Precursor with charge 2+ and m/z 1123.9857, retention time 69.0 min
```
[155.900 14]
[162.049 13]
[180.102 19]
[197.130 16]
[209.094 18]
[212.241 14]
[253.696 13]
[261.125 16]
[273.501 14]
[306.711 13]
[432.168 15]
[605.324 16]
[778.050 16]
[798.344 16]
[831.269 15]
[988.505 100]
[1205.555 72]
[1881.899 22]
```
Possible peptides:
- LM(ox)NFGM(ox)GC(cam)VGC(cam)PSAQSETLR (weak)
Fragment annotation:
m/z 197.130: b(2)-CH4SO
m/z 261.125: b(2)
m/z 605.324: y(5)
m/z 988.505: y(9)
m/z 1205.555: y(11)

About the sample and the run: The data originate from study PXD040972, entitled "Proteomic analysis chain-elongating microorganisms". Conditions of this sample: organism: Clostridium kluyveri-dominated enrichment culture; material: cell pellet; medium: mineral medium. Proteolysis was carried out with trypsin. Instrument used: Q Exactive. Fragmentation used: HCD.